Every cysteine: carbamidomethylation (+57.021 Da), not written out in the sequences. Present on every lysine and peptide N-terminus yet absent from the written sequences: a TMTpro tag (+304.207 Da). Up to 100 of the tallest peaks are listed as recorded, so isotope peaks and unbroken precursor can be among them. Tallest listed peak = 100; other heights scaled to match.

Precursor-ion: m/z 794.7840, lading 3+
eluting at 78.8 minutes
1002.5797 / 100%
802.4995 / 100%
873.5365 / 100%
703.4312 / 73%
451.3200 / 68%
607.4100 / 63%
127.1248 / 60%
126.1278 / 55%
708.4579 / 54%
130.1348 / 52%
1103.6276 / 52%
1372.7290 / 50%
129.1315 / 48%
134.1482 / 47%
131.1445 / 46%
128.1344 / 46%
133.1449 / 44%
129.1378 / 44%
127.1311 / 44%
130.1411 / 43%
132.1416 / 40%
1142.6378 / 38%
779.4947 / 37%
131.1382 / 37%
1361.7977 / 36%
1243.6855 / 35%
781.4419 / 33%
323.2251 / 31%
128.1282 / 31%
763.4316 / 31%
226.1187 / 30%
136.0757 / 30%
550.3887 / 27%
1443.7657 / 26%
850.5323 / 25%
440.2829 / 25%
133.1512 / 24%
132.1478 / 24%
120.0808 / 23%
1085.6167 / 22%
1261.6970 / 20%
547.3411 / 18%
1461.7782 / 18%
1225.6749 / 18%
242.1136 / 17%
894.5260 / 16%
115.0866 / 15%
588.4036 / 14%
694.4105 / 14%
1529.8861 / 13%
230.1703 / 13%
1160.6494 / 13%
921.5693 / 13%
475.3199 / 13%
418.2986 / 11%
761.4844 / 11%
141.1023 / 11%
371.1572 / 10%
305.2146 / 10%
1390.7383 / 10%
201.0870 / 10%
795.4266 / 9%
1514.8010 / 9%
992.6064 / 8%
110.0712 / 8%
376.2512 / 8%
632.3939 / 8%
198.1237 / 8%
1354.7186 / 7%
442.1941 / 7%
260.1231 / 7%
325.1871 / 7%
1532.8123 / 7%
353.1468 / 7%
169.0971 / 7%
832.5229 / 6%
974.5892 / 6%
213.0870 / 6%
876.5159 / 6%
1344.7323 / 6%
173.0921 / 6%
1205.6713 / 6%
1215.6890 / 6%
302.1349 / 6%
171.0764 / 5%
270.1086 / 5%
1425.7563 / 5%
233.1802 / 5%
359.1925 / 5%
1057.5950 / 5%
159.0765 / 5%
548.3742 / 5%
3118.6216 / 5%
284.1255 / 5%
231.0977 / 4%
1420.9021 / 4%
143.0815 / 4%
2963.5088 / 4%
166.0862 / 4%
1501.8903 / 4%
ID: AVLDVAETGTEAAAATGVK (very high)
Modified residues: only the fixed ones
Elemental formula: C91[13C]14H178N22[15N]4O35
Intensity explained: 78%
Bonds covered: 18 of 18
Measured neutral mass: 2381.330 Da
Marked peaks: 115.0866: internal-AA-CO, 126.1278: reporter ion, 127.1248: reporter ion, 127.1311: reporter ion, 128.1282: reporter ion, 128.1344: reporter ion, 129.1315: reporter ion, 129.1378: reporter ion, 130.1348: reporter ion, 130.1411: reporter ion, 131.1382: reporter ion, 131.1445: reporter ion, 132.1416: reporter ion, 132.1478: reporter ion, 133.1449: reporter ion, 133.1512: reporter ion, 134.1482: reporter ion, 143.0815: internal-AA, 159.0765: internal-TG, 173.0921: internal-AT, 201.0870: internal-AE, 213.0870: internal-ET-H2O, 231.0977: internal-ET, 242.1136: internal-TGT-H2O, 260.1231: internal-TGT, 284.1255: internal-AET-H2O, 302.1349: internal-AET, 305.2146: whole tag, 376.2512: b1, 451.3200: y1, 475.3199: b2, 550.3887: y2, 588.4036: b3, 607.4100: y3, 703.4312: b4, 708.4579: y4, 761.4844: y5-H2O, 779.4947: y5, 802.4995: b5, 832.5229: y6-H2O, 850.5323: y6, 873.5365: b6, 921.5693: y7, 974.5892: y8-H2O, 992.6064: y8, 1002.5797: b7, 1085.6167: b8-H2O, 1103.6276: b8, 1142.6378: b9-H2O, 1160.6494: b9, 1205.6713: y10-NH3, 1243.6855: b10-H2O, 1261.6970: b10, 1372.7290: b11-H2O, 1390.7383: b11, 1443.7657: b12-H2O, 1461.7782: b12, 1514.8010: b13-H2O, 1532.8123: b13

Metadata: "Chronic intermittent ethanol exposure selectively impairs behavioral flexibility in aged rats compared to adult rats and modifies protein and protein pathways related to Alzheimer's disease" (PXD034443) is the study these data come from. The origin of the sample is Rattus norvegicus. The sample: material: hippocampus; time: young adult (8 weeks old at start); tmt mix: ethanol gavage and water gavage rats; fraction: 22. Peptides were generated by digestion with trypsin. Measurements were performed with Q Exactive HF as the instrument.